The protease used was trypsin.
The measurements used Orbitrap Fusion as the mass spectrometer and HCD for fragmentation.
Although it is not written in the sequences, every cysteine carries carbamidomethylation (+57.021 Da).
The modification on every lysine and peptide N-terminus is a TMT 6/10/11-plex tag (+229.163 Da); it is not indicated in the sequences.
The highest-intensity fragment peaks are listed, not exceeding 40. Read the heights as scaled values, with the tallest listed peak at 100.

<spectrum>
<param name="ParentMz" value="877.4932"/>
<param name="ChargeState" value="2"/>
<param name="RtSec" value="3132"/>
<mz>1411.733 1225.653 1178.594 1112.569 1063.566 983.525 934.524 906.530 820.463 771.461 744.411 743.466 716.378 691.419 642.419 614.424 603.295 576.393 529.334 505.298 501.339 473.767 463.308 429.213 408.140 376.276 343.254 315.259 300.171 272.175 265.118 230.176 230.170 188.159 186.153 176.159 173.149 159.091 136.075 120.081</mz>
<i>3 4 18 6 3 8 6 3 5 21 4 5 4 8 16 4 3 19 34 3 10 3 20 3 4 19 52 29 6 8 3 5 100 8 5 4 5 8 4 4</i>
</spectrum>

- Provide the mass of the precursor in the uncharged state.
  Result 1752.972 Da; calc: (m/z − 1.00728) × 2.

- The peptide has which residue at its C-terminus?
  Residue: lysine (K).

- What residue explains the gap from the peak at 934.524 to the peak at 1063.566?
  The spacing comes out at 129.042. That corresponds to glutamate (E), residue mass 129.043.

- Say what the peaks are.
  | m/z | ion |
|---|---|
| 376.276 | y1 +K |
| 463.308 | y2 +S |
| 576.393 | y3 +I |
| 691.419 | y4 +D |
| 820.463 | y5 +E |
| 983.525 | y6 +Y |
| 1112.569 | y7 +E |
| 1225.653 | y8 +L |
| 1411.733 | y9 +W |
| 343.254 | b1 +L |
| 529.334 | b2 +W |
| 642.419 | b3 +L |
| 771.461 | b4 +E |
| 934.524 | b5 +Y |
| 1063.566 | b6 +E |
| 1178.594 | b7 +D |
| 315.259 | a1 |
| 501.339 | a2 |
| 614.424 | a3 |
| 743.466 | a4 |
| 906.530 | a5 |
| 272.175 | int(WL-CO) |
| 300.171 | int(WL) |
| 408.140 | int(YED) |
| 429.213 | int(WLE) |
| 136.075 | imm. Y |
| 159.091 | imm. W |
| 230.170 | whole tag |

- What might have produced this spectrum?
  LWLEYEDISK
How sure: almost certain, 99%